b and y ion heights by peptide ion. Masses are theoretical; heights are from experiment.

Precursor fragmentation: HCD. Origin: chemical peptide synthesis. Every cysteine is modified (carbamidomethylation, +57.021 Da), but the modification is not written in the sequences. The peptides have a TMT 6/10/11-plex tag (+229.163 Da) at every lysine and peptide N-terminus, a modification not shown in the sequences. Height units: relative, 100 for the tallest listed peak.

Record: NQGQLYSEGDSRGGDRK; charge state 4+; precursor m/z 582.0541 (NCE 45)
266.692:18 = y2 2+
335.531:28 = y7 3+
344.213:51 = b1
352.716:1 = y4 2+
376.276:31 = y1
381.227:12 = y5 2+
392.881:3 = y9 3+
435.895:1 = y10 3+
464.906:2 = y11 3+
472.272:38 = b2
502.794:27 = y7 2+
519.260:2 = y12 3+
529.293:65 = b3
532.377:14 = y2
556.955:1 = y13 3+
588.818:5 = y9 2+
650.647:1 = b16 3+
653.339:3 = y10 2+
657.352:100 = b4
696.855:10 = y11 2+
770.436:25 = b5
778.387:7 = y12 2+
834.929:3 = y13 2+
897.416:2 = b15 2+
927.469:2 = y15 2+
933.499:4 = b6
1321.622:3 = b10

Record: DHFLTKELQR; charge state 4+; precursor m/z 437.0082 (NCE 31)
175.119:9 = y1
241.632:19 = b2 2+
303.178:3 = y2
315.166:17 = b3 2+
345.197:22 = b1
371.708:3 = b4 2+
400.910:3 = b6 3+
416.262:8 = y3
443.924:5 = b7 3+
451.785:16 = y5 2+
467.612:2 = y9 3+
482.256:84 = b2
502.309:100 = y6 2+
524.305:2 = b9 3+
545.304:7 = y4
558.851:88 = y7 2+
629.324:12 = b3
632.385:26 = y8 2+

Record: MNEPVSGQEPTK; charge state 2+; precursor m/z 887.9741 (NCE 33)
361.211:32 = b1
376.276:31 = y1
475.254:23 = b2
477.323:3 = y2
574.376:100 = y3
586.330:7 = y9 2+
604.296:75 = b3
701.349:6 = b4
703.419:13 = y4
800.417:16 = b5
831.477:4 = y5
944.471:4 = b7
975.531:15 = y7
1072.529:9 = b8
1074.599:2 = y8
1171.652:30 = y9
1201.572:20 = b9
1300.695:3 = y10
1399.672:2 = b11
1414.738:5 = y11

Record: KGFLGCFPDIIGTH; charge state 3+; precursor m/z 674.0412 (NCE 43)
156.077:100 = y1
257.124:13 = y2
294.218:2 = b1 2+
314.146:15 = y3
322.728:4 = b2 2+
396.263:13 = b3 2+
427.230:5 = y4
452.805:10 = b4 2+
481.315:15 = b5 2+
540.314:2 = y5
561.331:52 = b6 2+
587.428:5 = b1
634.865:23 = b7 2+
644.450:2 = b2
740.905:61 = b9 2+
791.518:5 = b3
797.447:1 = b10 2+
904.602:3 = b4
961.624:4 = b5
1121.654:4 = b6
1268.723:2 = b7
1480.802:2 = b9

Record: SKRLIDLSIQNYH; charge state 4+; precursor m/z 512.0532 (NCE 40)
156.077:100 = y1
277.525:7 = b3 3+
315.220:2 = b4 3+
317.202:1 = b1
319.140:11 = y2
337.734:3 = b2 2+
352.915:2 = b5 3+
391.257:59 = b6 3+
415.784:3 = b3 2+
428.952:7 = b7 3+
433.183:3 = y3
457.962:37 = b8 3+
472.326:3 = b4 2+
495.657:13 = b9 3+
528.868:4 = b5 2+
538.343:16 = b10 3+
561.242:1 = y4
576.357:3 = b11 3+
586.382:51 = b6 2+
630.712:2 = b12 3+
642.924:14 = b7 2+
686.440:77 = b8 2+
742.982:18 = b9 2+
807.011:16 = b10 2+
864.033:10 = b11 2+

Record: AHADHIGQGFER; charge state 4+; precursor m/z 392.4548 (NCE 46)
175.119:71 = y1
219.637:35 = b2 2+
226.119:10 = y3 2+
254.468:2 = b5 3+
255.155:6 = b3 2+
301.207:91 = b1
304.162:30 = y2
312.669:28 = b4 2+
381.198:23 = b5 2+
438.266:78 = b2
451.230:9 = y3
508.251:18 = y4
509.303:28 = b3
624.330:100 = b4
636.310:3 = y5
693.331:8 = y6
761.389:3 = b5
806.416:1 = y7

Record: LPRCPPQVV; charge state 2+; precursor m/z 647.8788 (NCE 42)
118.086:10 = y1
217.155:11 = y2
343.254:100 = b1
378.723:20 = b4 2+
427.249:27 = b5 2+
440.307:2 = b2
442.266:16 = y4
475.776:36 = b6 2+
539.319:79 = y5
539.805:99 = b7 2+
589.339:11 = b8 2+
596.408:18 = b3
699.349:5 = y6
756.439:3 = b4
855.451:2 = y7
950.544:4 = b6
952.503:60 = y8
1078.603:10 = b7